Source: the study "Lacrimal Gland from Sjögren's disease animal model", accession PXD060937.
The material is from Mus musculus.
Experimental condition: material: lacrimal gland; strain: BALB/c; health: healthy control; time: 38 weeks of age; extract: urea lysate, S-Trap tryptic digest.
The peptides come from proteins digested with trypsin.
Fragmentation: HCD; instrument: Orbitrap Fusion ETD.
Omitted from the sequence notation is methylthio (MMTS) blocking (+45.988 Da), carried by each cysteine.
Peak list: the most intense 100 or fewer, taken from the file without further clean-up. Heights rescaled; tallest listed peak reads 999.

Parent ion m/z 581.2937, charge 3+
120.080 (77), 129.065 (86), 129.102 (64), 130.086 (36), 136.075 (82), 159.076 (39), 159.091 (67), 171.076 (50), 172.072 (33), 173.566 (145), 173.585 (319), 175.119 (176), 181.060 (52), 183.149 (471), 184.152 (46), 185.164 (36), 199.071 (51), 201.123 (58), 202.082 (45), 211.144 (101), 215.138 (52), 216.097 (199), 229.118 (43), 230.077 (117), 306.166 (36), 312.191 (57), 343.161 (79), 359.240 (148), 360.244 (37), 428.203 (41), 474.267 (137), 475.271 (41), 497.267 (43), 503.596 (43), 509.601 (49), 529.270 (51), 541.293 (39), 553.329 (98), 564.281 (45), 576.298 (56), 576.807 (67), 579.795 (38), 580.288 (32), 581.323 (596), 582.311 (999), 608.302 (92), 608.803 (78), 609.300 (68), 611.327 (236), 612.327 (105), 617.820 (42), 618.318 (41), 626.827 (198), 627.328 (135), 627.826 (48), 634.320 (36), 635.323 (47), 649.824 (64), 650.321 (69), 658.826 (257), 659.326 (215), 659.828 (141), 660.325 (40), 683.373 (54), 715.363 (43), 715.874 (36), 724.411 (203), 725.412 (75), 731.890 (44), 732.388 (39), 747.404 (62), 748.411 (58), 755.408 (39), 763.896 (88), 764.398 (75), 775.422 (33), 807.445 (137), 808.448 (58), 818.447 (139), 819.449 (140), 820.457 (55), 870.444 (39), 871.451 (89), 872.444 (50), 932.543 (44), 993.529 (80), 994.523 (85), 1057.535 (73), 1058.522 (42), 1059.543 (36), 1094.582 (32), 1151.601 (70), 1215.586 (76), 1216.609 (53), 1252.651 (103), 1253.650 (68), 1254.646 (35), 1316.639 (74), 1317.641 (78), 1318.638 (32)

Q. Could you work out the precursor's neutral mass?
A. 1740.859 Da, calculated as (m/z − 1.00728) × 3.

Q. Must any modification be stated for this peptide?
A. Yep: oxidation on M9.

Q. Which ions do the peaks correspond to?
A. 658.826 = y11++; 611.327 = y5; 659.326 = y11++ M+1; 724.411 = y6; 216.097 = b2; 626.827 = y11-CH4SO++; 175.119 = y1; 359.240 = y3; 659.828 = y11++ M+2; 807.445 = y7-CH4SO; 474.267 = y4; 627.328 = y11-CH4SO++ M+1; 612.327 = y5 M+1; 1252.651 = y11-CH4SO; 608.302 = y10++; 871.451 = y7; 763.896 = y13++; 993.529 = y8-CH4SO; 608.803 = y10++ M+1; 1317.641 = y11 M+1; 1215.586 = y10; 764.398 = y13++ M+1; 725.412 = y6 M+1; 1316.639 = y11; 1057.535 = y8; 1151.601 = y10-CH4SO; 650.321 = y11-NH3++; 1253.650 = y11-CH4SO M+1; 609.300 = y10++ M+2; 159.091 = imm W; 649.824 = y11-H2O++; 808.448 = y7-CH4SO M+1; 312.191 = internal PIT; 576.298 = y10-CH4SO++; 529.270 = y8++; 199.071 = b2-NH3; 509.601 = y13+++; 627.826 = y11-CH4SO++ M+2; 731.890 = y13-CH4SO++; 715.363 = y12++; 497.267 = y8-CH4SO++; 475.271 = y4 M+1; 660.325 = y11++ M+3; 732.388 = y13-CH4SO++ M+1; 360.244 = y3 M+1; 306.166 = y5++; 1254.646 = y11-CH4SO M+2; 1318.638 = y11 M+2; 1094.582 = y9-CH4SO

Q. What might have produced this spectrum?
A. TNPITGTWM[Oxidation]LHDAIR, very high, 99%